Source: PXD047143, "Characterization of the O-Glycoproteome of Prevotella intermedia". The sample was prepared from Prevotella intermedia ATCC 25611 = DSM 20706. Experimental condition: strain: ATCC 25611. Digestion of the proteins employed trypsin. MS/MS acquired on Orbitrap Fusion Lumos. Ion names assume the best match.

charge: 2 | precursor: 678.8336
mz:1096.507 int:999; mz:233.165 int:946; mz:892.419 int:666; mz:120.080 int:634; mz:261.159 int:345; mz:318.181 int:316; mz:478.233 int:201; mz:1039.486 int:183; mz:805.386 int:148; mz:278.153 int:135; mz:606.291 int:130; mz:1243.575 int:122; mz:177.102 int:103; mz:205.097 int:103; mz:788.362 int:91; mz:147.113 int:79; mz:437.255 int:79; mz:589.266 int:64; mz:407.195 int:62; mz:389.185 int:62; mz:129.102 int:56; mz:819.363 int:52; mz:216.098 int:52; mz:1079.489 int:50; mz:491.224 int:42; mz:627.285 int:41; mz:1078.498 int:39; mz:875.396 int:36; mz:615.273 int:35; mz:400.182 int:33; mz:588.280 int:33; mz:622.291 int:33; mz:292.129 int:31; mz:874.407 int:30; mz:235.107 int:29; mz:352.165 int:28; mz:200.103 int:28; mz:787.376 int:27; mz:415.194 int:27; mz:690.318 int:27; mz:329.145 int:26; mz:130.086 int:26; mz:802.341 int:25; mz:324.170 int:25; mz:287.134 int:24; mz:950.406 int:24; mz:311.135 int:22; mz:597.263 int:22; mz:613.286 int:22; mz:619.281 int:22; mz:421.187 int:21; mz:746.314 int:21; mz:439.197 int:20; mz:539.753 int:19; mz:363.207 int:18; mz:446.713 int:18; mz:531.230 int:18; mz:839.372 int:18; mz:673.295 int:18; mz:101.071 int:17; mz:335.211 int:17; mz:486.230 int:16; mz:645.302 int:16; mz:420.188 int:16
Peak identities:
- 147.113: y1
- 278.153: y2
- 407.195: y3
- 478.233: y4
- 606.291: y5
- 805.386: y7
- 892.419: y8
- 446.713: y8^2
- 1039.486: y9
- 1096.507: y10
- 1243.575: y11
- 622.291: y11^2
- 261.159: b2
- 318.181: b3
- 129.102: y1-18
- 130.086: y1-17
- 389.185: y3-18
- 588.280: y5-18
- 589.266: y5-17
- 787.376: y7-18
- 788.362: y7-17
- 874.407: y8-18
- 875.396: y8-17
- 1078.498: y10-18
- 1079.489: y10-17
- 539.753: y10-18^2
- 613.286: y11-18^2
- 233.165: a2
- 177.102: int. FG-28
- 200.103: int. QA
- 205.097: int. FG
- 216.098: int. SQ
- 235.107: int. FS
- 287.134: int. SQA
- 292.129: int. GFS
- 311.135: int. QAE-18
- 329.145: int. QAE
- 352.165: int. FGF
- 400.182: int. AQAE
- 415.194: int. SQAQ
- 420.188: int. GFSQ
- 439.197: int. FGFS
- 101.071: immonium Q
- 120.080: immonium F
Interpretation: LFGFSQAQAEMK (high)
Modifications: none; Molecular formula: C61H93N15O18S